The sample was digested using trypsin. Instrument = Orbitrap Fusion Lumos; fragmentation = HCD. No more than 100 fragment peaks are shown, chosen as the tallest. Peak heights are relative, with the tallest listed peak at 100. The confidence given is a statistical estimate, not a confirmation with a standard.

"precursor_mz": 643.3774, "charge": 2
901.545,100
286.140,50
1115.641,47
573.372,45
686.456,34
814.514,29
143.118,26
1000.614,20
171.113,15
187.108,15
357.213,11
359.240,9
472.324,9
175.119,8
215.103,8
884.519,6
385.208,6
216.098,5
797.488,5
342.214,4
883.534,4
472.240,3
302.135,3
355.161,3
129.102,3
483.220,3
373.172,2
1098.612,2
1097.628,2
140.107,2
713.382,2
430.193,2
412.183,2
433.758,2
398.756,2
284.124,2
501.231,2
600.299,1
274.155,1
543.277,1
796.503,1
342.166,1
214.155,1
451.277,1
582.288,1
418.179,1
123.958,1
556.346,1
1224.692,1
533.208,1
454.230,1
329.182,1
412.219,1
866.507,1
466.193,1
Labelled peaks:
175.119: y1
359.240: y2
472.324: y3
573.372: y4
686.456: y5
814.514: y6
901.545: y7
451.277: y7^2
1000.614: y8
1115.641: y9
171.113: b2
286.140: b3
385.208: b4
472.240: b5
600.299: b6
713.382: b7
342.214: y2-17
556.346: y4-17
796.503: y6-18
797.488: y6-17
398.756: y6-18^2
883.534: y7-18
884.519: y7-17
1097.628: y9-18
1098.612: y9-17
454.230: b5-18
582.288: b6-18
143.118: a2
357.213: a4
187.108: int(VS)
215.103: int(VD)
216.098: int(SQ)
284.124: int(DVS-18)
302.135: int(DVS)
329.182: int(SQI)
430.193: int(DVSQ)
Top hit: AVDVSQITIK(prop)R
Certainty: strong
Alternatives: none
PTMs: propionylation on K10
Elemental formula: C56H100N16O18
Calculated monoisotopic mass: 1284.7402 Da
Mass error: +0.1 ppm
Share of listed intensity explained: 94%
Cleavages seen: 9 of 10
Neutral mass: 1284.740 Da
Residues whose order the peaks leave open: A1-V2